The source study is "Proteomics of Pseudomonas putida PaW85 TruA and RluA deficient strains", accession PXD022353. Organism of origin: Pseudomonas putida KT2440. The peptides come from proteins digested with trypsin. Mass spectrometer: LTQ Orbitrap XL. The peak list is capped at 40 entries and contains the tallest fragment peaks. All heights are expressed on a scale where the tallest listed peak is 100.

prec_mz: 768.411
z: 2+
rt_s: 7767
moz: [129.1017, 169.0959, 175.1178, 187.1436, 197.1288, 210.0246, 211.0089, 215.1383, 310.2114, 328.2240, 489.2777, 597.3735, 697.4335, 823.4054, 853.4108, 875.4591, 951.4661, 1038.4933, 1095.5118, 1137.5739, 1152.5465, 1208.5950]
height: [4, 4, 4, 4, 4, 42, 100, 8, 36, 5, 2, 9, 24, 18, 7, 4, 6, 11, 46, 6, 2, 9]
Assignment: LTLLGSQGNYSQVR
Estimated confidence: leaning
Alternative assignments: LTLIGSQGNYSQVR (doubtful)
Measured neutral mass: 1534.807 Da
Assigned peaks (top candidate): 175.1178 y1; 187.1436 a2; 197.1288 b2-H2O; 215.1383 b2; 310.2114 b3-H2O; 328.2240 b3; 489.2777 y4; 823.4054 y7; 951.4661 y8; 1038.4933 y9; 1095.5118 y10; 1208.5950 y11